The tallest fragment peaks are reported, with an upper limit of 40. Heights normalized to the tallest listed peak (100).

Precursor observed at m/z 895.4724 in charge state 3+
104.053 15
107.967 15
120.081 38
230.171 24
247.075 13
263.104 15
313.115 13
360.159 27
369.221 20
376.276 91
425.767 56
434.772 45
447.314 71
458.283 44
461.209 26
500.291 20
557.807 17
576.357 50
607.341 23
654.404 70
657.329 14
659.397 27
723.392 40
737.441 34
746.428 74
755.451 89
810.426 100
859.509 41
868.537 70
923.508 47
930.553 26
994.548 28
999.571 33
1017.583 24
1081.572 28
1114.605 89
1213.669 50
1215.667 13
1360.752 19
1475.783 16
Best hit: (+229.16)-DIPVTIMDVFDQSALSM(+15.99)EAK(+229.16)
Certainty: firm
Mods: a TMT 6/10/11-plex tag on the N-terminus, oxidation on M17 and a TMT 6/10/11-plex tag on K20
Chemical formula: C112[13C]8H196N24[15N]2O38S2
Calculated mass: 2683.3854 Da
Precursor error: +3.7 ppm
Explained intensity: 86%
Bond coverage: 17 of 19
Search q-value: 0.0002
Organism: Rattus norvegicus
Order not fixed by the main ion series: D1-I2, P3-V4
Assigned peaks: 104.053 (imm M); 120.081 (imm F); 230.171 (cleaved tag); 247.075 (MD internal); 263.104 (FD internal); 360.159 (IMD internal); 376.276 (y1); 447.314 (y2); 458.283 (b2); 461.209 (TIMD internal); 576.357 (y3); 654.404 (b4); 657.329 (PVTIMD internal); 659.397 (y4-CH4SO); 723.392 (y4); 737.441 (b5-H2O); 746.428 (y5-CH4SO); 755.451 (b5); 810.426 (y5); 859.509 (y6-CH4SO); 868.537 (b6); 923.508 (y6); 930.553 (y7-CH4SO); 994.548 (y7); 999.571 (b7); 1017.583 (y8-CH4SO); 1081.572 (y8); 1114.605 (b8); 1213.669 (b9); 1360.752 (b10); 1475.783 (b11)

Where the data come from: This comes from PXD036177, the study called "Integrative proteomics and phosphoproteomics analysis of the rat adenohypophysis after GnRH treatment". organism=Rattus norvegicus. Sample details: material: adenohypophysis; multiplexed conditions: negative control and GnRH (gonadorelin) treated. Enzyme: trypsin. Fragment spectra were generated by HCD and measured on Q Exactive HF.